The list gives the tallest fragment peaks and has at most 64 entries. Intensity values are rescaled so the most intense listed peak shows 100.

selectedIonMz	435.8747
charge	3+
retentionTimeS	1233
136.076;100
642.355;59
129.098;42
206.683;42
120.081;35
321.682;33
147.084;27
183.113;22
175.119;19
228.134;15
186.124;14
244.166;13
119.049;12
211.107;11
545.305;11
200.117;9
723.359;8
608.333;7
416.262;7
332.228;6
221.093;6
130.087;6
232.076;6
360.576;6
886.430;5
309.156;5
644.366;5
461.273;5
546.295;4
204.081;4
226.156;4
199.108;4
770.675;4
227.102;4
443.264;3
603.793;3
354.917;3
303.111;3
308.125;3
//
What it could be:
1. YGAQYDFEGKK (very high, 99%)
Modifications: none
Molecular formula: C60H84N14O19
Calculated mass: 1304.6037 Da
Mass error: -1.1 ppm
Bond coverage: 6 of 10
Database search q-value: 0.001
Precursor neutral mass: 1304.602 Da
Assignments:
120.081	Imm-F
130.087	y1-NH3+
136.076	Imm-Y
221.093	b2+
332.228	y3+
443.264	y4-H2O+
461.273	y4+
608.333	y5+
723.359	y6+
886.430	y7+

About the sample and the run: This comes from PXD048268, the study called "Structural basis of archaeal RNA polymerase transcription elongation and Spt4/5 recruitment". Biological source: Pyrococcus furiosus. Sample details: material: His-tag affinity eluate from cell lysate; genotype: His-tagged rpoD (RNA polymerase subunit D); treatment: pulldown bait: His-tagged RNA polymerase; time: 12 hours growth; medium: half-strength SME with yeast extract, peptone, pyruvate; setting: 95 °C, anaerobic. The digest was prepared with trypsin. The peptides were measured on Q Exactive HF.